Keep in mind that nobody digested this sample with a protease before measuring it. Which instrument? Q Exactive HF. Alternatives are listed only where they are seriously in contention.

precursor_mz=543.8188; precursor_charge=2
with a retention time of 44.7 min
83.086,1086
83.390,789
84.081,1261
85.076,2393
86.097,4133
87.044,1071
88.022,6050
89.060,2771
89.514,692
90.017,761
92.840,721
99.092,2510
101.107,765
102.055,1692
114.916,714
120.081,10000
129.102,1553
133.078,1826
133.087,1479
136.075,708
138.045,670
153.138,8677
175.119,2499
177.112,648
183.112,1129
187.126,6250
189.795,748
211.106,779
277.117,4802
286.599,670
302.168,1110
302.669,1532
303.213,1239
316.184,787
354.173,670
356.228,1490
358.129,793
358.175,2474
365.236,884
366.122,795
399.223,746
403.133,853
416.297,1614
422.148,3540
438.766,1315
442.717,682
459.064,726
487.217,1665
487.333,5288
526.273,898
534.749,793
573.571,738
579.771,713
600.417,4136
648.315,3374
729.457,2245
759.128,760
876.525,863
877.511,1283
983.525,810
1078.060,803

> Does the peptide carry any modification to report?
Yes, the peptide carries cyclisation to pyroglutamate on the N-terminus.

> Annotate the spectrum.
175.119 y1, 303.213 y2, 416.297 y3, 487.333 y4, 600.417 y5, 729.457 y6, 365.236 y6 2+, 876.525 y7, 438.766 y7 2+, 211.106 b2, 358.175 b3, 487.217 b4, 356.228 y6-H2O 2+, 183.112 a2, 84.081 immonium K-NH3, 86.097 immonium L/I, 101.107 immonium K, 102.055 immonium E, 120.081 immonium F

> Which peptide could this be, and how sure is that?
(pyro)-QVFEIALKR - 99%

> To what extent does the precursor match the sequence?
Since the calculated m/z is 543.8189, the error works out to -0.3 ppm.

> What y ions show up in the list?
y1, y2, y3, y4, y5, y6 and y7.

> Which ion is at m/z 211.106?
What appears at m/z 211.106 is b2, namely the first 2 residues (QV), charge 1+.

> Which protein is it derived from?
Double-stranded RNA-binding protein Staufen homolog 1 (STAU1, O95793), residues 188 to 196.